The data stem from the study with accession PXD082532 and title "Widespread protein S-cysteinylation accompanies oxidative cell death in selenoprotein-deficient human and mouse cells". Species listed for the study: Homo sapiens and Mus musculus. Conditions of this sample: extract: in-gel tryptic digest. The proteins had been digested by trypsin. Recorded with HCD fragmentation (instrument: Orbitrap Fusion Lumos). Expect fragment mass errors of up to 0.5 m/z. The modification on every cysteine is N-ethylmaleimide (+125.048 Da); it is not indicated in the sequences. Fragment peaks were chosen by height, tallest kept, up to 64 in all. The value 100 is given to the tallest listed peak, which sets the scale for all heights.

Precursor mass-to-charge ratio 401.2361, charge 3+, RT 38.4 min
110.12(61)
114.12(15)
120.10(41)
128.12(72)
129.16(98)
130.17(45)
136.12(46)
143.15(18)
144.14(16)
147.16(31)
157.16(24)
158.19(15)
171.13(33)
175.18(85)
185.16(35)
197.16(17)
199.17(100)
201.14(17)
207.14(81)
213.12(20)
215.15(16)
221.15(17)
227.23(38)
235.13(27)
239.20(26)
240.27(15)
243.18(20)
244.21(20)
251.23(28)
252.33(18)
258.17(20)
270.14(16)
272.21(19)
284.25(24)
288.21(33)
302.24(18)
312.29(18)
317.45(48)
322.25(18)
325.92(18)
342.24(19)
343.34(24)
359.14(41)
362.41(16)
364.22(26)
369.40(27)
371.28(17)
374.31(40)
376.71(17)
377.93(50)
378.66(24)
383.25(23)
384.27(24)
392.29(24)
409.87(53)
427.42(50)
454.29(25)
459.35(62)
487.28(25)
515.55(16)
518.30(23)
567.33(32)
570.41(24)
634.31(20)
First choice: (ac)-KLLGLAYPER
Est. probability: 0.50
Neutral mass: 1200.686 Da
Ion assignments: 136.12 is Imm-Y; 157.16 is y1-H2O; 171.13 is b1; 175.18 is y1; 199.17 is b3^2; 284.25 is b2 or b5^2; 369.40 is a3; 383.25 is y3-H2O; 454.29 is b4; 567.33 is b5